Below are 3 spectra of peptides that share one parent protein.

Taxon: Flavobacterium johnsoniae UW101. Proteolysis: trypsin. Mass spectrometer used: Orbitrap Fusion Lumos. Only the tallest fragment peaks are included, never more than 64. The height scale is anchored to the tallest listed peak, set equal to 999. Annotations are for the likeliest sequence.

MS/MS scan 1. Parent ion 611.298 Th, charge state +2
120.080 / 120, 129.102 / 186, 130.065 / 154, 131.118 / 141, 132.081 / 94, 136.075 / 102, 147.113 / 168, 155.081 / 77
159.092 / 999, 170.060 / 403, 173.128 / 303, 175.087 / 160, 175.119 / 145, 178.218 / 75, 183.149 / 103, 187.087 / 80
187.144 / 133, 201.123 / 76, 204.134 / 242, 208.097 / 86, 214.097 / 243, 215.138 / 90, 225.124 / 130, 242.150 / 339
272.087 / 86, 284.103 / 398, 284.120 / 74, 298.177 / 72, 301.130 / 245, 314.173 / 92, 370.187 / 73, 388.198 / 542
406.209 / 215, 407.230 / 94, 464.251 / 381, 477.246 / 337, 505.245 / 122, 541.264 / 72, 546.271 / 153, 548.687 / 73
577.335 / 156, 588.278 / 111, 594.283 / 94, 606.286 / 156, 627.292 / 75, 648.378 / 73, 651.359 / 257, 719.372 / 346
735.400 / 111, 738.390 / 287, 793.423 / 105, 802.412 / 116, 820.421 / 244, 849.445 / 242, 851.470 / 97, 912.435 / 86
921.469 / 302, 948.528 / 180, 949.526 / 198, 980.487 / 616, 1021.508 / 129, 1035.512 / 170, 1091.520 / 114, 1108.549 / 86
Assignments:
| m/z | ion |
|---|---|
| 129.102 | y1-H2O |
| 147.113 | y1 |
| 159.092 | imm(W) |
| 204.134 | y2 |
| 284.103 | b2-NH3 |
| 301.130 | b2 |
| 314.173 | int. LEA |
| 388.198 | y3-H2O |
| 406.209 | y3 |
| 477.246 | y4 |
| 588.278 | y5-H2O |
| 606.286 | y5 |
| 719.372 | y6 |
| 802.412 | y7-H2O |
| 820.421 | y7 |
| 921.469 | y8 |
| 1035.512 | y9 |
ID: WNTTLEAW[Oxidation]GK (fairly high)

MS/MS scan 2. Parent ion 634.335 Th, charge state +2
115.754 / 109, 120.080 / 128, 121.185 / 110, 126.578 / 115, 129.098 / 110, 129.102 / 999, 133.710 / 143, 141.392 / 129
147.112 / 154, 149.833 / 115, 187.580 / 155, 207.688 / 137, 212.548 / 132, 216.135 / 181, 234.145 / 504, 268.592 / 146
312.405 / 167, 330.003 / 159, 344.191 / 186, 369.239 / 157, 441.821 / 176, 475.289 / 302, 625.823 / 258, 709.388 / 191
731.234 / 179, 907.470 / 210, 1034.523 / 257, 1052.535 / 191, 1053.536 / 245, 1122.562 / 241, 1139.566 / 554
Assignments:
| m/z | ion |
|---|---|
| 120.080 | imm(F) |
| 129.102 | y1-H2O |
| 147.112 | y1 |
| 216.135 | b2 |
| 234.145 | y2 |
| 344.191 | y3-H2O |
| 475.289 | y4 |
| 625.823 | precursor-NH3²⁺ |
| 709.388 | y6 |
| 1034.523 | b9 |
| 1052.535 | y9 |
| 1053.536 | y9 M+1 |
| 1139.566 | y10 |
ID: KSTQNSFLQSK (high)

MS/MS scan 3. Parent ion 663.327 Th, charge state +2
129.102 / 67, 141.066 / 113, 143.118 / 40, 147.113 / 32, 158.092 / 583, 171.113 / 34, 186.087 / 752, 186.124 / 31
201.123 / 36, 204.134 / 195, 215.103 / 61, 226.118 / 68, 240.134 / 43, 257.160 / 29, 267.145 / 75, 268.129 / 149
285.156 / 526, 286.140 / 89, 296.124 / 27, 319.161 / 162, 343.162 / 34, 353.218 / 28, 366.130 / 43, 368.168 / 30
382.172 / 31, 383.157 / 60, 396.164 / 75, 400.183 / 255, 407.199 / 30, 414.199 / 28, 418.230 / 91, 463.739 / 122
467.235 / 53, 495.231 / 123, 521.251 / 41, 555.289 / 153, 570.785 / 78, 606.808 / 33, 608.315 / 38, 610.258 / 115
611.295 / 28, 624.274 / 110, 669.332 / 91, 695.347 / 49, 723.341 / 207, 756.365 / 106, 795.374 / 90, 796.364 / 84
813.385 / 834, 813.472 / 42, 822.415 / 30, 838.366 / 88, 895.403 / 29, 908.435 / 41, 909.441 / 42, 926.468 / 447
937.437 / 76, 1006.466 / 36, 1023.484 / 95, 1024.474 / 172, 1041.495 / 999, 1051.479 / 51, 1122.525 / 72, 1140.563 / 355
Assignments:
| m/z | ion |
|---|---|
| 129.102 | y1-H2O |
| 143.118 | int. AV-CO |
| 147.113 | y1 |
| 158.092 | a2 |
| 171.113 | int. AV |
| 186.087 | b2 |
| 186.124 | y2-H2O |
| 204.134 | y2 |
| 215.103 | int. VD |
| 257.160 | a3 |
| 267.145 | b3-H2O |
| 268.129 | b3-NH3 |
| 285.156 | b3 |
| 286.140 | int. AVD |
| 319.161 | y3 |
| 382.172 | b4-H2O |
| 383.157 | b4-NH3 |
| 396.164 | int. GSNH |
| 400.183 | b4 |
| 407.199 | y8²⁺ |
| 418.230 | y4 |
| 463.739 | y9²⁺ |
| 521.251 | y10²⁺ |
| 555.289 | y5 |
| 570.785 | y11²⁺ |
| 669.332 | y6 |
| 756.365 | y7 |
| 795.374 | y8-H2O |
| 796.364 | y8-NH3 |
| 813.385 | y8 |
| 909.441 | y9-NH3 |
| 926.468 | y9 |
| 1023.484 | y10-H2O |
| 1024.474 | y10-NH3 |
| 1041.495 | y10 |
| 1122.525 | b11 |
| 1140.563 | y11 |
ID: NAVDIGSNHVN[Deamidated]GK (high)

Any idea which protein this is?
Uncharacterized protein (Fjoh_3246, A5FEV3).